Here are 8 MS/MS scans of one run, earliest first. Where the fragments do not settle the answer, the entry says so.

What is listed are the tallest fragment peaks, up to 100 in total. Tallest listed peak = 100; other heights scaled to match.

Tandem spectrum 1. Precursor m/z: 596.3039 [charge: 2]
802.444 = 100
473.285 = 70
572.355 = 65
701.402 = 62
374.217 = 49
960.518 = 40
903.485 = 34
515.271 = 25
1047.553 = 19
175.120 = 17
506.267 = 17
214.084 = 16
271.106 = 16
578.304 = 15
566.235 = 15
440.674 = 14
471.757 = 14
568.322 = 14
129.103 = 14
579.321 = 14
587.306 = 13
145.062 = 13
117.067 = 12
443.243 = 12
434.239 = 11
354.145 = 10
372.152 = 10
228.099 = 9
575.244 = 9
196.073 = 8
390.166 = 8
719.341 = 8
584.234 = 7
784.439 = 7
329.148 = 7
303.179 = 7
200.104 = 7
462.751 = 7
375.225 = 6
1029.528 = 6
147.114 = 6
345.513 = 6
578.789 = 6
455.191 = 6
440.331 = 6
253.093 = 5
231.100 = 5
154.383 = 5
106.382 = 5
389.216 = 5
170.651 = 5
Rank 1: GSSGTTEVVAQR - 99%
Ion assignments: 175.120 -> y(1) | 303.179 -> y(2) | 374.217 -> y(3) | 473.285 -> y(4) | 572.355 -> y(5) | 701.402 -> y(6) | 802.444 -> y(7) | 903.485 -> y(8) | 960.518 -> y(9) | 1047.553 -> y(10) | 145.062 -> b(2) | 390.166 -> b(5) | 784.439 -> y(7)-H2O | 443.243 -> y(8)-H2O 2+ | 471.757 -> y(9)-H2O 2+ | 1029.528 -> y(10)-H2O | 515.271 -> y(10)-H2O 2+ | 214.084 -> b(3)-H2O | 271.106 -> b(4)-H2O | 372.152 -> b(5)-H2O | 117.067 -> a(2) | 587.306 -> precursor-H2O 2+ | 200.104 -> internal AQ | 231.100 -> internal TE

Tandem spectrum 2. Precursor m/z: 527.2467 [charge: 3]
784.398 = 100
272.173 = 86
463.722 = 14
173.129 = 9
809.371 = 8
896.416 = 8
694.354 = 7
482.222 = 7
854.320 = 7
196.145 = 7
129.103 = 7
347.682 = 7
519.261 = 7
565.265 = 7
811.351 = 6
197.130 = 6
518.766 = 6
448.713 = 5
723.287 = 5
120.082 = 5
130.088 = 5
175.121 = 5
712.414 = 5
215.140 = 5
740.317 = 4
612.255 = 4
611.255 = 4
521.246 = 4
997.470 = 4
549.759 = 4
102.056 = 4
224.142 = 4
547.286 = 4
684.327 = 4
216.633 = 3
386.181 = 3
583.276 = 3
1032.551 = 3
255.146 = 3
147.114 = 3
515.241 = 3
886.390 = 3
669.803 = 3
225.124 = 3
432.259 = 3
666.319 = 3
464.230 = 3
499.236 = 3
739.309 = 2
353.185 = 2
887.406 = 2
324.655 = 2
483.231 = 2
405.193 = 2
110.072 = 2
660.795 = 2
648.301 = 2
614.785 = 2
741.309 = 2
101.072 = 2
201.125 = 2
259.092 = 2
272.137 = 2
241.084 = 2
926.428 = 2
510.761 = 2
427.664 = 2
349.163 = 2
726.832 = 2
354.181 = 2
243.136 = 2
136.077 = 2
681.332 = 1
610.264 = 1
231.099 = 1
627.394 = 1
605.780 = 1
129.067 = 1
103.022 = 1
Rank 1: QIE[Dehydrated]ETTSDFDREK - 45% / QIEE[Dehydrated]TTSDFDREK - 40% / QIEET[Dehydrated]TSDFDREK - 5%
Ion assignments for the leading candidate: 147.114 -> y(1) | 432.259 -> y(3) | 216.633 -> y(3) 2+ | 547.286 -> y(4) | 694.354 -> y(5) | 347.682 -> y(5) 2+ | 405.193 -> y(6) 2+ | 896.416 -> y(7) | 448.713 -> y(7) 2+ | 997.470 -> y(8) | 499.236 -> y(8) 2+ | 549.759 -> y(9) 2+ | 669.803 -> y(11) 2+ | 353.185 -> b(3) | 482.222 -> b(4) | 583.276 -> b(5) | 684.327 -> b(6) | 886.390 -> b(8) | 129.103 -> y(1)-H2O | 130.088 -> y(1)-NH3 | 660.795 -> y(11)-H2O 2+ | 224.142 -> b(2)-H2O | 225.124 -> b(2)-NH3 | 565.265 -> b(5)-H2O | 666.319 -> b(6)-H2O | 101.072 -> a(1) | 521.246 -> precursor-H2O 3+ | 102.056 -> imm E | 120.082 -> imm F

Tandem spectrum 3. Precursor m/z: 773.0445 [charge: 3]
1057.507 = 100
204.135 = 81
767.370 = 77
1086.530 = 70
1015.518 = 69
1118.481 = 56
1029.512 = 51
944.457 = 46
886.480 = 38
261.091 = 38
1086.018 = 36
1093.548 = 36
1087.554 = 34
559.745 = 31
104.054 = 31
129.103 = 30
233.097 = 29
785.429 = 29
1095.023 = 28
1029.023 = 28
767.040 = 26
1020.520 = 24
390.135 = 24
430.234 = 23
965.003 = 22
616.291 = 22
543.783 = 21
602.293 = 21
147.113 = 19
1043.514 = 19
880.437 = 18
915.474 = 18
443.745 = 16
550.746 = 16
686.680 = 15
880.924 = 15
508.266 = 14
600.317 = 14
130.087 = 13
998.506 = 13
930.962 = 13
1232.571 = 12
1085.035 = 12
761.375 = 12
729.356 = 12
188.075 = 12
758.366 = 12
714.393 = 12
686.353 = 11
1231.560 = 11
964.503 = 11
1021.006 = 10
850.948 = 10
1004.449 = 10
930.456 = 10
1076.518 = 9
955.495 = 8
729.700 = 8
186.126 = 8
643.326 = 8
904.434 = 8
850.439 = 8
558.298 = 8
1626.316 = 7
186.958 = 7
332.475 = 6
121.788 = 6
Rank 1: no peptide assigned

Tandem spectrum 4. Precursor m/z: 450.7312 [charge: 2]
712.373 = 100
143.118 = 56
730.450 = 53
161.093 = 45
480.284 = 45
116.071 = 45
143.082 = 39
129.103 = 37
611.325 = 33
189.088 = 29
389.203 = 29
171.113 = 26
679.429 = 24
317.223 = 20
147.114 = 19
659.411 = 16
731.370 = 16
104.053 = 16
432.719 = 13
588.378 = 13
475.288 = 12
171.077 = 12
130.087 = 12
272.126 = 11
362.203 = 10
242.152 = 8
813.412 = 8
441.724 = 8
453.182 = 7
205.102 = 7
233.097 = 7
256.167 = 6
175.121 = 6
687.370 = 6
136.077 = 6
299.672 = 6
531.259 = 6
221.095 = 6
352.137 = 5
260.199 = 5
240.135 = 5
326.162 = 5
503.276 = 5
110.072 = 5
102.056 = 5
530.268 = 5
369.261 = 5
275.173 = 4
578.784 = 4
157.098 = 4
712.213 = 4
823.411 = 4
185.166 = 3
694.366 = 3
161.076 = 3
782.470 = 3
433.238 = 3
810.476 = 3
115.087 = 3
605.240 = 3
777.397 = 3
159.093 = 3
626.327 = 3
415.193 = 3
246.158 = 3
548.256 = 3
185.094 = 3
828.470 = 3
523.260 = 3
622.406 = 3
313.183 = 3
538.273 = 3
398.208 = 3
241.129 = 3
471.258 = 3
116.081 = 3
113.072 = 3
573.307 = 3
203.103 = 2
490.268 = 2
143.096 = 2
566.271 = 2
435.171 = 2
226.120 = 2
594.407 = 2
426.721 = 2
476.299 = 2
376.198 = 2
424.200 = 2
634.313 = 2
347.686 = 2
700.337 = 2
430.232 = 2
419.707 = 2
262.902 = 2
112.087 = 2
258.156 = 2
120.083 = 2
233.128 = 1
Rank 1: STTMYGLK - 99%
Ion assignments: 147.114 -> y(1) | 260.199 -> y(2) | 317.223 -> y(3) | 480.284 -> y(4) | 611.325 -> y(5) | 712.373 -> y(6) | 189.088 -> b(2) | 129.103 -> y(1)-H2O | 130.087 -> y(1)-NH3 | 694.366 -> y(6)-H2O | 347.686 -> y(6)-H2O 2+ | 398.208 -> y(7)-H2O 2+ | 171.077 -> b(2)-H2O | 272.126 -> b(3)-H2O | 161.093 -> a(2) | 441.724 -> precursor-H2O 2+ | 352.137 -> internal MYG | 453.182 -> internal TMYG | 104.053 -> imm M | 136.077 -> imm Y

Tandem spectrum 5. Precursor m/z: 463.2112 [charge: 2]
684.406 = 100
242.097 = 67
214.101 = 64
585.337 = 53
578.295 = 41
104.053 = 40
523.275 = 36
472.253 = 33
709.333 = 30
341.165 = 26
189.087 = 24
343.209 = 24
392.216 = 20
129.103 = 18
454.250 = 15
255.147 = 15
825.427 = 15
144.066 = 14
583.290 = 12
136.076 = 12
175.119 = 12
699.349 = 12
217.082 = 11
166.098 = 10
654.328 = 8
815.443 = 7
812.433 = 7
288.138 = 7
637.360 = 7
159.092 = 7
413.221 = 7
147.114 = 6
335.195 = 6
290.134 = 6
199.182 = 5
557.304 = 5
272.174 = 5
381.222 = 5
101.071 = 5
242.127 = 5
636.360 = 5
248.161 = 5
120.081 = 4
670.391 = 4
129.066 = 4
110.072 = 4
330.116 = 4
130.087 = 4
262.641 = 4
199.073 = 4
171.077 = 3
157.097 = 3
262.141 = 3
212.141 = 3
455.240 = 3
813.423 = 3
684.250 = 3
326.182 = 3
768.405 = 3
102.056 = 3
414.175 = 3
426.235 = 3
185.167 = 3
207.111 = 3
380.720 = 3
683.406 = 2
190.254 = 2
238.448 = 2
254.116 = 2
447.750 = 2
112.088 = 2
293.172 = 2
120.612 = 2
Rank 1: DTMWGSTK - 99%
Ion assignments: 147.114 -> y(1) | 248.161 -> y(2) | 335.195 -> y(3) | 392.216 -> y(4) | 578.295 -> y(5) | 709.333 -> y(6) | 217.082 -> b(2) | 129.103 -> y(1)-H2O | 130.087 -> y(1)-NH3 | 199.073 -> b(2)-H2O | 330.116 -> b(3)-H2O | 189.087 -> a(2) | 104.053 -> imm M | 159.092 -> imm W

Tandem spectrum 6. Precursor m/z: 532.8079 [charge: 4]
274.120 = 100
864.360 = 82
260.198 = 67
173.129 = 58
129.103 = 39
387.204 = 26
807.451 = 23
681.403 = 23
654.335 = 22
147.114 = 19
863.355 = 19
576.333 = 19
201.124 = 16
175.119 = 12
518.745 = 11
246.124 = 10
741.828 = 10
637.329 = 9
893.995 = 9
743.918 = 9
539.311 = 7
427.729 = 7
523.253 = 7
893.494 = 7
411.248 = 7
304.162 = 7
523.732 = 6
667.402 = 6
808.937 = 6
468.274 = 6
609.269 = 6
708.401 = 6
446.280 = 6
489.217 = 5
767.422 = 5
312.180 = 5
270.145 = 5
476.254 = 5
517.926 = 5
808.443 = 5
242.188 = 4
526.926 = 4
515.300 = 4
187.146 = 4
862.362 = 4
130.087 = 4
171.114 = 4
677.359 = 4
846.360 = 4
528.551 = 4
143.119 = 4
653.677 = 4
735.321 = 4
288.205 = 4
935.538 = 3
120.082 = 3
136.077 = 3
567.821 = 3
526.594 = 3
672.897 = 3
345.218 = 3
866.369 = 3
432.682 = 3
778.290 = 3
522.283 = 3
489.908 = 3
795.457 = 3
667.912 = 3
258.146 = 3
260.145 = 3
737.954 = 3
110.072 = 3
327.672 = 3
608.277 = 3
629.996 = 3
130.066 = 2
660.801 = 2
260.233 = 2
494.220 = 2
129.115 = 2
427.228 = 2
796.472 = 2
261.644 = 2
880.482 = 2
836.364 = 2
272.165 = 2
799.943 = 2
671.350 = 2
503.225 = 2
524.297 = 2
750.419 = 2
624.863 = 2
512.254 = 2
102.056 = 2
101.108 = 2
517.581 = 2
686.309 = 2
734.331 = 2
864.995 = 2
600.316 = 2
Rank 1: no peptide assigned

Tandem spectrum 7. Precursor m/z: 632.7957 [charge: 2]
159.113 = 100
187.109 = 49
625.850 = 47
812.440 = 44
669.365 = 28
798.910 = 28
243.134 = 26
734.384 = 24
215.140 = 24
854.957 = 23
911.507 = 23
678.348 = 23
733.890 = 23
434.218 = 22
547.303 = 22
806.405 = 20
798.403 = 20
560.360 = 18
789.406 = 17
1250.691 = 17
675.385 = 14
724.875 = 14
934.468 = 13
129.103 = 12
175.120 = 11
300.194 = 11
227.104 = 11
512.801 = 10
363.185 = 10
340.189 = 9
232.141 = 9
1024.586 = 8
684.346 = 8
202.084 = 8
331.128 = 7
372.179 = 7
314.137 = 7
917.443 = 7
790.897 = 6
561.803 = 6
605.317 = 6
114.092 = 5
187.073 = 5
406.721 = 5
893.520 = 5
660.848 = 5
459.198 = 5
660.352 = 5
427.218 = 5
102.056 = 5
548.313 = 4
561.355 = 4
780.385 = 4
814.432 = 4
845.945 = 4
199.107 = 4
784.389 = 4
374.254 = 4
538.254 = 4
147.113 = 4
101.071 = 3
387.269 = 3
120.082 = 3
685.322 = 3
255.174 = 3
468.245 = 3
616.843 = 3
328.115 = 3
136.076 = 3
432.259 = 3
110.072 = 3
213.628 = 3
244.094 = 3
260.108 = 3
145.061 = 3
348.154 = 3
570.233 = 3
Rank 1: SGGEQQMLAMGR - 99%
Ion assignments: 175.120 -> y(1) | 232.141 -> y(2) | 363.185 -> y(3) | 434.218 -> y(4) | 547.303 -> y(5) | 678.348 -> y(6) | 806.405 -> y(7) | 934.468 -> y(8) | 145.061 -> b(2) | 202.084 -> b(3) | 331.128 -> b(4) | 917.443 -> y(8)-NH3 | 101.071 -> imm Q | 102.056 -> imm E

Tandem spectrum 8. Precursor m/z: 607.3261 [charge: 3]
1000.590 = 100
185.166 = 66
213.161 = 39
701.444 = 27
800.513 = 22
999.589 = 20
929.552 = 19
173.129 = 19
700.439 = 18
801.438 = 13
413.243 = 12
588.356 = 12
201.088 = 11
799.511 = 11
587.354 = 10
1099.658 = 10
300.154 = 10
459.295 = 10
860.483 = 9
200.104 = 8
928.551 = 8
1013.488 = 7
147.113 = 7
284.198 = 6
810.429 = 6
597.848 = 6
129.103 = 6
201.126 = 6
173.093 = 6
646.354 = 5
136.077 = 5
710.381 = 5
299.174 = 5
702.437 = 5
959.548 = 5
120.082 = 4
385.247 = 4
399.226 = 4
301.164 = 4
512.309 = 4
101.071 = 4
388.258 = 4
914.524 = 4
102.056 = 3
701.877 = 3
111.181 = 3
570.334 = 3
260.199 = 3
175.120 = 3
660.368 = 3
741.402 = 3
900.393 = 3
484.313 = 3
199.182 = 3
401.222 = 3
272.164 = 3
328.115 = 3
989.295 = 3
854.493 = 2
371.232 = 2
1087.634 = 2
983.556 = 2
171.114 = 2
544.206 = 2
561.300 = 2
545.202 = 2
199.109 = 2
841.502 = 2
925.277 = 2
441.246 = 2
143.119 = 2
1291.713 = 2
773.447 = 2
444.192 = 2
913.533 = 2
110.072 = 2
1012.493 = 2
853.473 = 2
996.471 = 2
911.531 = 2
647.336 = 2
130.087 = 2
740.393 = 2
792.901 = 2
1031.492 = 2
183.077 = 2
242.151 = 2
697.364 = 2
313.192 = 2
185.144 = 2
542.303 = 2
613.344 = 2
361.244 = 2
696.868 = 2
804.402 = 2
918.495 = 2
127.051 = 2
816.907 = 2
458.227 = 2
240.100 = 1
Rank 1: SLAEQGFQVSLVEKER - 90%
Ion assignments: 175.120 -> y(1) | 561.300 -> y(4) | 660.368 -> y(5) | 773.447 -> y(6) | 860.483 -> y(7) | 959.548 -> y(8) | 1291.713 -> y(11) | 646.354 -> y(11) 2+ | 710.381 -> y(12) 2+ | 810.429 -> y(14) 2+ | 201.126 -> b(2) | 272.164 -> b(3) | 701.877 -> y(12)-NH3 2+ | 173.129 -> a(2) | 101.071 -> imm Q | 102.056 -> imm E | 120.082 -> imm F

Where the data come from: Material from Desulfofundulus sp. TPOSR was analysed. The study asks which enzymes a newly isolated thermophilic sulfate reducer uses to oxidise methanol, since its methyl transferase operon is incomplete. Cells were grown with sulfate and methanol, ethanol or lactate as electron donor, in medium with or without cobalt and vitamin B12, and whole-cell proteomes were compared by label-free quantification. Sample details: strain: TPOSR (DSM 110707); genome: GCF_011393055.1; material: cells; treatment: lactate (20 mM) as electron donor; time: mid-exponential phase. The proteins underwent trypsin digestion. Mass spectrometer Orbitrap Exploris 480, fragmentation HCD.